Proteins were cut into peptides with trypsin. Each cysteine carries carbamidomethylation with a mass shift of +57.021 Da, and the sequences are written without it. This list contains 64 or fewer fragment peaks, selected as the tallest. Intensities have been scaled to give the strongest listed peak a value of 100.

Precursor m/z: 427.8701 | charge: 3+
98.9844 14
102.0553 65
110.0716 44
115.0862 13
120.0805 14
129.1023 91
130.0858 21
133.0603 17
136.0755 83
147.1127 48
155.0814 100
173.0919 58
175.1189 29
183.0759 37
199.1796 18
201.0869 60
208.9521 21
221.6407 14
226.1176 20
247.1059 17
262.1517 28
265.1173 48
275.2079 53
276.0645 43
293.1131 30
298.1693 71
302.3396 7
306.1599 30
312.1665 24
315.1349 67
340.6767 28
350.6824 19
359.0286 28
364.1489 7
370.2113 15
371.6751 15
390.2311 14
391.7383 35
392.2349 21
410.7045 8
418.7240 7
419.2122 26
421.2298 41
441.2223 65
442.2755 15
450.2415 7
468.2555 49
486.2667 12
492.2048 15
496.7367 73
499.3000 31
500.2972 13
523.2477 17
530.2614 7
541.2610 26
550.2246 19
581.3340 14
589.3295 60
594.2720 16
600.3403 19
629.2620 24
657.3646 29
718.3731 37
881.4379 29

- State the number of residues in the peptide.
  Number of residues: 11.

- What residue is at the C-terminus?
  Lysine [K].

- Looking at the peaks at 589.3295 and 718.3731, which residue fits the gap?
  The step is 129.0436; glutamate (E) has residue mass 129.0426 and matches it.

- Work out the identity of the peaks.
  a1 = 102.06; y1-18 = 129.10; y1-17 = 130.09; Imm-Y = 136.08; y1 = 147.11; a2 = 173.09; b2-18 = 183.08; b2 = 201.09; y2 = 275.21; y6-18(2+) = 350.68; int AEY = 364.15; y3 = 390.23; y7(2+) = 441.22; int YEAQ = 492.20; y8-18(2+) = 496.74; y9(2+) = 541.26; y5 = 589.33; y6 = 718.37; y7 = 881.44

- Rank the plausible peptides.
  EAAEYEAQDKK [very high, 99%]

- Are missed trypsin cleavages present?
  The enzyme failed to cut after K10, giving a count of 1.

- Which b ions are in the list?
  b2.